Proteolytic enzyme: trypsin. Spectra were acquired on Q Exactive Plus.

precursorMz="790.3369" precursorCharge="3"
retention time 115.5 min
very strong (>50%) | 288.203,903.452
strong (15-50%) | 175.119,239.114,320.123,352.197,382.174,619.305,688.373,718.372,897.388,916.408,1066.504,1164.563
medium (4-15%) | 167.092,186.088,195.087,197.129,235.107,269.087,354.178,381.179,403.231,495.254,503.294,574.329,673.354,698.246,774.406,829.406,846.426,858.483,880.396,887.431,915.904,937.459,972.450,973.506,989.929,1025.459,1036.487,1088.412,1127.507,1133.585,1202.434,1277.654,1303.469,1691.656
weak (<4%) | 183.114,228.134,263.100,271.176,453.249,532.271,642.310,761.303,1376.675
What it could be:
1. GDFANANNFDNTYGQVSEDLR and a sodium ion in place of a proton (+21.982 Da), position not fixed by the fragments	0.90
Neutral mass: 2367.989 Da
Marked peaks:
mz,ion
175.119,y1
288.203,y2
403.231,y3
532.271,y4
619.305,y5
718.372,y6
846.426,y7
903.452,y8
1066.504,y9
897.388,y15^2+
989.929,y17^2+
1025.459,y18^2+
320.123,b3
1088.412,b10
1202.434,b11
271.176,y2-NH3
829.406,y7-NH3
186.088,internal-AN
228.134,internal-QV
235.107,internal-DF-CO
263.100,internal-DF